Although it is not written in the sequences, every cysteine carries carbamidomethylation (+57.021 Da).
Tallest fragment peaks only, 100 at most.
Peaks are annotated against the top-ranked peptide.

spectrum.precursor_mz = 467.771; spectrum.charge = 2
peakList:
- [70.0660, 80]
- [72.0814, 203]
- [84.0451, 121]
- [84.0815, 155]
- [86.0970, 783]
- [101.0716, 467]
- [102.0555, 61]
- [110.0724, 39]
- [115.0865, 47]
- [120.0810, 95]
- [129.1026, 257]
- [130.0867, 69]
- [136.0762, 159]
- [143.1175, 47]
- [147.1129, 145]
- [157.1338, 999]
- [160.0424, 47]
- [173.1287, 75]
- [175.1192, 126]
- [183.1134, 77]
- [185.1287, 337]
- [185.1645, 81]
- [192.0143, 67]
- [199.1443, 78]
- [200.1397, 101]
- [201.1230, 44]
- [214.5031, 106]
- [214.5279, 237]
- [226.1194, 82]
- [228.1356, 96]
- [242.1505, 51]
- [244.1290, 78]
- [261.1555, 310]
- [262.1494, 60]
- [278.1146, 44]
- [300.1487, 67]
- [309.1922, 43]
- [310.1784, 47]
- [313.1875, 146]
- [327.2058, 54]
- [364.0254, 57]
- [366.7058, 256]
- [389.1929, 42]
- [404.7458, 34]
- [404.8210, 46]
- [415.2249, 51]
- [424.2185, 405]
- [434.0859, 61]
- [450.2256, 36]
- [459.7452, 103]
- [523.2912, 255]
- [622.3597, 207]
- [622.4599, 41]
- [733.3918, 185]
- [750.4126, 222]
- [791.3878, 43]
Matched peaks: 72.0814 (V immonium); 84.0451 (Q-NH3 immonium); 84.0815 (K-NH3 immonium); 86.0970 (L/I immonium); 101.0716 (Q immonium); 129.1026 (y1-H2O); 130.0867 (y1-NH3); 136.0762 (Y immonium); 147.1129 (y1); 157.1338 (a2); 185.1287 (b2); 199.1443 (VV internal); 200.1397 (QV-CO internal); 228.1356 (QV internal); 242.1505 (LQ internal); 244.1290 (y2-NH3); 261.1555 (y2); 262.1494 (y4++); 278.1146 (YN internal); 313.1875 (b3); 327.2058 (QVV internal); 424.2185 (y3); 523.2912 (y4); 622.3597 (y5); 733.3918 (y6-NH3); 750.4126 (y6)
Matches:
1. ALQVVYNK [0.99]
From protein: Sporulation-specific protein 22 (SPO22, P40511) | Stretches of unproven order: A1-L2

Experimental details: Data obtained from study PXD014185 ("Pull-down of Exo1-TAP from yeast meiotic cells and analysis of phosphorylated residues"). Sample organism: Saccharomyces cerevisiae. TAP pull-down on IgG magnetic beads with benzonase, SDS-PAGE, Exo1-TAP band excised, in-gel trypsin/LysC digestion; nanoLC C18 91 min gradient, Q Exactive HF-X, top20 HCD DDA. Sample conditions: strain: VBD2070; material: meiotic cells; genotype: ndt80 deletion, Exo1-TAP, inducible CDC5; treatment: CDC5 induction; time: 8 h 15 min in meiosis (1 h 15 min after CDC5 induction); medium: sporulation medium; extract: Exo1-TAP pull-down, excised gel band. The peptides result from digestion with trypsin. Data were collected with HCD fragmentation on Q Exactive HF-X.